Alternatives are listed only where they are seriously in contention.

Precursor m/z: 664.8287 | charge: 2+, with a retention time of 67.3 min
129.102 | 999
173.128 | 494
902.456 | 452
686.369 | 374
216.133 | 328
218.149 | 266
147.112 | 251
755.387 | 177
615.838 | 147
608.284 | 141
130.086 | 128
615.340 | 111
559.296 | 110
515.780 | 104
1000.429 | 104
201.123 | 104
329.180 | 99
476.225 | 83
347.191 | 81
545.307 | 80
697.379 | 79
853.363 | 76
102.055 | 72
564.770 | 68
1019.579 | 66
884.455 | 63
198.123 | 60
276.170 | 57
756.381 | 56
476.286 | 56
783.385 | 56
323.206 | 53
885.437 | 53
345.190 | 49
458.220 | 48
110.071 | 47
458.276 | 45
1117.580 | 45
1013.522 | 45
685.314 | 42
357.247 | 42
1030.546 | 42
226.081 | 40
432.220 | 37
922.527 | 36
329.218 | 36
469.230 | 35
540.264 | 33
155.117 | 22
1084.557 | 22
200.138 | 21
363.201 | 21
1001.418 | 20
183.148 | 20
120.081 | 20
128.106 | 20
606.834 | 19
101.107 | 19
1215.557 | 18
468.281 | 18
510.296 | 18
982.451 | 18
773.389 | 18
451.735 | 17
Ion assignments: y1 +K 147.11; y2 +A 218.15; y3 +E 347.19; y6 +PIE 686.37; y7 +S[Phospho] 853.36; y8 +F 1000.43; y9++ +K 564.77; y10 +S 1215.56; y10++ 608.28; b2 +IS 201.12; b3 +K 329.22; b4 +F 476.29; b8 982.45; y1-H2O 129.10; y1-NH3 130.09; y2-H2O 200.14; y3-H2O 329.18; y4-H2O 458.22; y7-H3PO4 755.39; y8-H3PO4 902.46; y8-H3PO4++ 451.74; y9-H3PO4 1030.55; y9-H3PO4++ 515.78; y10-H3PO4 1117.58; y10-H3PO4++ 559.30; b4-H2O 458.28; b5-H3PO4 545.31; b9-H3PO4 1013.52; b10-H3PO4 1084.56; a2 173.13; precursor-H3PO4++ 615.84; int SK-H2O 198.12; int SK 216.13; int KF 276.17; int SKF-H2O 345.19; int SKF 363.20; int PIEE 469.23; int PIEEA 540.26; immonium K 101.11; immonium E 102.06; immonium F 120.08
Suggested sequence: ISKFS[Phospho]PIEEAK
Posterior probability: 99%
Error: +0.3 ppm; Backbone bonds with an ion: 8 of 10; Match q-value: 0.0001; Observed mass: 1327.643 Da

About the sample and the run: Species in the dataset: Macaca mulatta and Rattus norvegicus. Sample conditions: material: dorsolateral prefrontal cortex; time: 7 years of age; age group: young; extract: heat-stable fraction, TiO2 phosphopeptide enrichment. The digesting enzyme was trypsin. Measurements were performed with Q Exactive as the instrument.